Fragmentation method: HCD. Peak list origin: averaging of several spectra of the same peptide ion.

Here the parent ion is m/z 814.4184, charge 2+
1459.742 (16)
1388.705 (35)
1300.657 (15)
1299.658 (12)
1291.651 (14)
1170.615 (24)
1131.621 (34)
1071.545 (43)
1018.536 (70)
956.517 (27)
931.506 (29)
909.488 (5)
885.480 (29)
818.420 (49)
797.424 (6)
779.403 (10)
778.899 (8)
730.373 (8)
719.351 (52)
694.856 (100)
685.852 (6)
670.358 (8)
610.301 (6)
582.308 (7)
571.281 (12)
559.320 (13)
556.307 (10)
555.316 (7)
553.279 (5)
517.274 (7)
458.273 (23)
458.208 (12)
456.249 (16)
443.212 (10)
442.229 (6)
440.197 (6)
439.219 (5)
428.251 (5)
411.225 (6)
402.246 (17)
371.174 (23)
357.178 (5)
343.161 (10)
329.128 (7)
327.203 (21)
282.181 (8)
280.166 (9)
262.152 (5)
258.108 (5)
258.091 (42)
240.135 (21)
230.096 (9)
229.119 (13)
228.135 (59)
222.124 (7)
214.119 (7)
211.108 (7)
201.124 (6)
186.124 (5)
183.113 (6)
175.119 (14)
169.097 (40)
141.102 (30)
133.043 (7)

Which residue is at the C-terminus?
That is arginine (R).

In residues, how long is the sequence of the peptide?
Residues: 15.

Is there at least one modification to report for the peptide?
Yes, list carbamidomethylation on C5 and carbamidomethylation on C10.

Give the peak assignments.
y1 +R at 175.119, y2 +S at 262.152, y4 +PV at 458.273, y5 +T at 559.320, y6 +C[Carbamidomethyl] at 719.351, y7 +V at 818.420, y8 +L at 931.506, y9 +S at 1018.536, y10 +L at 1131.621, y11 +C[Carbamidomethyl] at 1291.651, y12 +P at 1388.705, y12^2 at 694.856, y13 +A at 1459.742, y13^2 at 730.373, y14^2 +P at 778.899, b2 +AP at 169.097, b3 +A at 240.135, b6 +PC[Carbamidomethyl]L at 610.301, b9 +SLV at 909.488, y12-H2O^2 at 685.852, b3-H2O at 222.124, a2 at 141.102, a6 at 582.308, int(LS-H2O) at 183.113, int(LS) at 201.124, int(PC[Carbamidomethyl]-CO) at 230.096, int(PC[Carbamidomethyl]) at 258.091, int(APC[Carbamidomethyl]) at 329.128, int(PC[Carbamidomethyl]L) at 371.174, int(PC[Carbamidomethyl]LS) at 458.208, int(PC[Carbamidomethyl]LSLV) at 670.358, Imm-C(cam) at 133.043, y14^2 iso1 at 779.403

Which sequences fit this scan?
APAPC[Carbamidomethyl]LSLVC[Carbamidomethyl]TPVSR, 0.99

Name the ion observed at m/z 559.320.
The signal at m/z 559.320 is annotated y5: the last 5 residues (TPVSR), charge 1+.

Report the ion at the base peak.
The peak at m/z 694.856 is y12^2: the last 12 residues (PCLSLVCTPVSR), charge 2+.